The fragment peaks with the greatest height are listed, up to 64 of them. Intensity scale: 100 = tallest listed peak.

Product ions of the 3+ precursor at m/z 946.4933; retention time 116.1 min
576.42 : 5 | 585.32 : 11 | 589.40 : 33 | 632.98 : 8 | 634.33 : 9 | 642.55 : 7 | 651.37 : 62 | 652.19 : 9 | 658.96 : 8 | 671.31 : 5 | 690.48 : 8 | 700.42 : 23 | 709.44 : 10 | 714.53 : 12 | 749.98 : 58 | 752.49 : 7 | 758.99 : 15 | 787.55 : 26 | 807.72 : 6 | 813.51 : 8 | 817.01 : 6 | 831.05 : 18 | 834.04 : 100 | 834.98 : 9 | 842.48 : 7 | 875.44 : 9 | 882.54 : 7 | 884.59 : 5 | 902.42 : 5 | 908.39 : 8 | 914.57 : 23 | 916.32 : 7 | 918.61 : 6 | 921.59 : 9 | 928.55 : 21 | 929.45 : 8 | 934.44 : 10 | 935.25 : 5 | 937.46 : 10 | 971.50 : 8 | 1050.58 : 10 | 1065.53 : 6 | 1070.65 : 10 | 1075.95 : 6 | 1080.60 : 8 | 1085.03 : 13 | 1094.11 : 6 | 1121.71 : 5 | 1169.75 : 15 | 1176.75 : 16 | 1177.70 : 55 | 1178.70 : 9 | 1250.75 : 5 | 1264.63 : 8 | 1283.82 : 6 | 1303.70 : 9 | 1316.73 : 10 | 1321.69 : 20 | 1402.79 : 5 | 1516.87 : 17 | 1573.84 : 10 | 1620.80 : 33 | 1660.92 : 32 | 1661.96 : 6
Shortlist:
1. (+229.16)-AGGTSSPSPVVFTVGSPPSGSTPPQGPR - probable
Mods: a TMT 6/10/11-plex tag on the N-terminus
Elemental formula: C121[13C]4H198N33[15N]O41
Calculated mass: 2836.4558 Da
Bonds covered: 13 of 27
Protein match: Serine/threonine-protein kinase ULK1 (ULK1, O75385)
Protein's organism: Homo sapiens
Matched peaks: b(5)-H2O or b(11)^2+ 585.32, y(12)^2+ 589.40, y(13)^2+ 632.98, y(6)-NH3 634.33, y(6) 651.37, y(6) iso1 652.19, b(12)^2+ 658.96, b(6) 690.48, b(13)^2+ 709.44, b(14)-H2O^2+ 749.98, y(7) 752.49, b(14)^2+ 758.99, b(7) or b(15)^2+ 787.55, b(16)^2+ 831.05, y(18)^2+ 884.59, y(19)^2+ 934.44, b(9) 971.50, y(22)-H2O^2+ 1065.53, b(10) 1070.65, y(11) 1080.60, b(22)-H2O^2+ 1085.03, b(22)^2+ 1094.11, b(11) 1169.75, y(12) 1177.70, y(12) iso1 1178.70, y(13) 1264.63, b(26)^2+ 1283.82, y(14)-H2O 1303.70, b(12) 1316.73, y(14) 1321.69, y(15)-H2O 1402.79, b(14) 1516.87, b(15) 1573.84, b(16) 1660.92, b(16) iso1 1661.96

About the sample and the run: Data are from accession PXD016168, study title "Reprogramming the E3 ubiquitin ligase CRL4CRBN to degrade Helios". Taxon: Homo sapiens. Sample details: run type: fraction series; strain: Jurkat; material: cells; health: T-cell acute lymphoblastic leukemia cell line; time: 4 hours; tmt channels: vehicle (DMSO) x3, ALV1 1 µM, ALV2 1 µM; fraction: 14. Digestion was done with trypsin. Recorded with CID fragmentation (instrument: Orbitrap Fusion Lumos). Fragment masses are of low resolution, good to about 0.5 m/z.